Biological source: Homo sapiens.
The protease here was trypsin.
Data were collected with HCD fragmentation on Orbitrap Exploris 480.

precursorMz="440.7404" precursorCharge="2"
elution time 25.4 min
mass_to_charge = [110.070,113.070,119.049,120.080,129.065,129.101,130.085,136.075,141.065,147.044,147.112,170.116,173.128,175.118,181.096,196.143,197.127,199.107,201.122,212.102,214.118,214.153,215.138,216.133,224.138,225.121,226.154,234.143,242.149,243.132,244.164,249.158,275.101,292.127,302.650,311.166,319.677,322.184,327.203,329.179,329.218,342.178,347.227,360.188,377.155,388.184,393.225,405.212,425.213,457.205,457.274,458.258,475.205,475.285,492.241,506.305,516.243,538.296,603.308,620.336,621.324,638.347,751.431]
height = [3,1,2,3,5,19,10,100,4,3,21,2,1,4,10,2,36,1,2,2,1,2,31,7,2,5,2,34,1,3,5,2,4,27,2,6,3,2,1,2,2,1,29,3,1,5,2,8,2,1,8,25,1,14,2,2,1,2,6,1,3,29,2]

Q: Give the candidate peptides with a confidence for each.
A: ELYQLSK (confident)

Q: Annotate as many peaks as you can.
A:
y1 +K 147.112
y2 +S 234.143
y3 +L 347.227
y4 +Q 475.285
y5 +Y 638.347
y5(2+) 319.677
y6 +L 751.431
b2 +EL 243.132
y1-H2O 129.101
y1-NH3 130.085
y2-H2O 216.133
y3-H2O 329.218
y4-H2O 457.274
y4-NH3 458.258
y5-H2O 620.336
y5-NH3 621.324
y5-NH3(2+) 311.166
b2-H2O 225.121
b3-H2O 388.184
b4-H2O 516.243
a2 215.138
internal LS-CO 173.128
internal LS 201.122
internal QL-CO 214.153
internal QL 242.149
internal YQ 292.127
internal QLS 329.179
internal LYQ 405.212
internal YQLS 492.241
immonium Y 136.075

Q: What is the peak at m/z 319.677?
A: The identity of the m/z 319.677 peak is y5(2+): the last 5 residues (YQLSK), charge 2+.

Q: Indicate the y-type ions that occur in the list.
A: y1, y2, y3, y4, y5 and y6.

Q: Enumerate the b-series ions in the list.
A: b2.

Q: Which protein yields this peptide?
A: DNA ligase 3 (LIG3, P49916), residues 827 to 833.